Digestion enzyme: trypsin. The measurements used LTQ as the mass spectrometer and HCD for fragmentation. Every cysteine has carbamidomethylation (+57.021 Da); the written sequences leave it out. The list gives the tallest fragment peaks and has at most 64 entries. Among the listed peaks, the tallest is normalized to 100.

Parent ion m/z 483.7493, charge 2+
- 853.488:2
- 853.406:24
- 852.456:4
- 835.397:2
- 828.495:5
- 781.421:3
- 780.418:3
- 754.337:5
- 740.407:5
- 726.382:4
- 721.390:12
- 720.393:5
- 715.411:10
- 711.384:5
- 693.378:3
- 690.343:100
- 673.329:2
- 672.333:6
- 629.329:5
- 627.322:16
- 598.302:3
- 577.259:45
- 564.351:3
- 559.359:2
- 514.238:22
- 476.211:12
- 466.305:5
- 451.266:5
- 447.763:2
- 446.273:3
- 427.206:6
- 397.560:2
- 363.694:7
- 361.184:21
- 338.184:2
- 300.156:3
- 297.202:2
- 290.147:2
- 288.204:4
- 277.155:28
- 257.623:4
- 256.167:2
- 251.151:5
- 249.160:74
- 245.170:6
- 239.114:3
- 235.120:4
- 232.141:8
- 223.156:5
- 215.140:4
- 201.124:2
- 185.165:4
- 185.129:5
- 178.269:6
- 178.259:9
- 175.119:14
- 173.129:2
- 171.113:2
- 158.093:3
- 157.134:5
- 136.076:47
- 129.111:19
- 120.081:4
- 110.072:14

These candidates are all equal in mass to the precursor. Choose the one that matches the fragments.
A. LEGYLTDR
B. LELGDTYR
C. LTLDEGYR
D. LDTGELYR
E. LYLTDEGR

E: LYLTDEGR. Matched b and y fragment ions: 5 for A, 4 for B, 5 for C, 5 for D and 9 for E.

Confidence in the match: firm
Fragment annotation:
- 175.119: y1
- 232.141: y2
- 361.184: y3
- 476.211: y4
- 577.259: y5
- 690.343: y6
- 853.406: y7
- 427.206: y7++
- 277.155: b2
- 158.093: y1-NH3
- 672.333: y6-H2O
- 835.397: y7-H2O
- 249.160: a2
- 215.140: LT internal
- 136.076: immonium Y